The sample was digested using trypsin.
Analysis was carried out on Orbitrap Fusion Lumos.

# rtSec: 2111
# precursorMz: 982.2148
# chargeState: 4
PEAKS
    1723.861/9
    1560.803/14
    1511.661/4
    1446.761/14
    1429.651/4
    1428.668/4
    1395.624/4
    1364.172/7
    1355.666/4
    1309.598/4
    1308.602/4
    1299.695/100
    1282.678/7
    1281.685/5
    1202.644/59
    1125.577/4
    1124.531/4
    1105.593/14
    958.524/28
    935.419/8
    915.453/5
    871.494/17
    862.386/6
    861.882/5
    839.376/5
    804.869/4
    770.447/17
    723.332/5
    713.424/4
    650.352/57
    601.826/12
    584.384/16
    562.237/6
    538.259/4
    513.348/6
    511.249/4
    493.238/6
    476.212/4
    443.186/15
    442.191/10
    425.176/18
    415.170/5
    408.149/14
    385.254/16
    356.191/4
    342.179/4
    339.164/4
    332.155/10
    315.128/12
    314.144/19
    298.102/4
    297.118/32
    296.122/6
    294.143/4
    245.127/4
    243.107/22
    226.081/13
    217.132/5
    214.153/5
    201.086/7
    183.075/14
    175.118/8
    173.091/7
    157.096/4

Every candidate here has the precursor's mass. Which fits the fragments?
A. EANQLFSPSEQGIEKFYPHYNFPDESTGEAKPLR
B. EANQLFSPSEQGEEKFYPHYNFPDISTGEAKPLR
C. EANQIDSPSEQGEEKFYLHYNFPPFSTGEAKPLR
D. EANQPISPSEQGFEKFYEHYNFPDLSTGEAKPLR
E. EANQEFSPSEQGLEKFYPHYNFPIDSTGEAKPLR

The answer is C, EANQIDSPSEQGEEKFYLHYNFPPFSTGEAKPLR.

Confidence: very strong, 99%
Interpreted peaks: a2 173.091 | y1 175.118 | b2-H2O 183.075 | b2 201.086 | internal FP-CO 217.132 | internal NQ 243.107 | internal FP 245.127 | b3-H2O 297.118 | b3-NH3 298.102 | internal ANQ 314.144 | b3 315.128 | internal FPP 342.179 | internal NQI 356.191 | y3 385.254 | internal HYN 415.170 | b4-H2O 425.176 | internal PSEQ 442.191 | b4 443.186 | y4 513.348 | b5-H2O 538.259 | internal HYNF 562.237 | y5 584.384 | y11 2+ 601.826 | y12 2+ 650.352 | y6 713.424 | y7 770.447 | y8 871.494 | y9 958.524 | y10 1105.593 | y11 1202.644 | y12-H2O 1281.685 | y12-NH3 1282.678 | y12 1299.695 | y23-NH3 2+ 1355.666 | y23 2+ 1364.172 | y13 1446.761 | y14 1560.803 | y15 1723.861